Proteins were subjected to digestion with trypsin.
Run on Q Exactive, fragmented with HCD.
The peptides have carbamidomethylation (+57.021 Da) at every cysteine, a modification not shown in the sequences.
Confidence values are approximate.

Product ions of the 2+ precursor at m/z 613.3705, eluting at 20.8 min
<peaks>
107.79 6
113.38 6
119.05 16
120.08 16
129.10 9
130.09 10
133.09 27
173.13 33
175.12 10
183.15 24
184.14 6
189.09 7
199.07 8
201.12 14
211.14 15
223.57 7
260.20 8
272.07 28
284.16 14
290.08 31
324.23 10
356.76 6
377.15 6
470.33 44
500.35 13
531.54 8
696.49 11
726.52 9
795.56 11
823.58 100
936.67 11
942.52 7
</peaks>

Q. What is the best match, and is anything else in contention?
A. ECLPLILVLR [confident]

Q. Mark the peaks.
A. 823.58 y7, 290.08 b2, 272.07 b2-H2O, 500.35 y4, 936.67 y8, 175.12 y1, 324.23 internal LPL, 726.52 y6

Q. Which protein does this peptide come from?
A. Small ribosomal subunit protein eS4 (rps4, P51405, Dictyostelium discoideum), residues 40 to 49.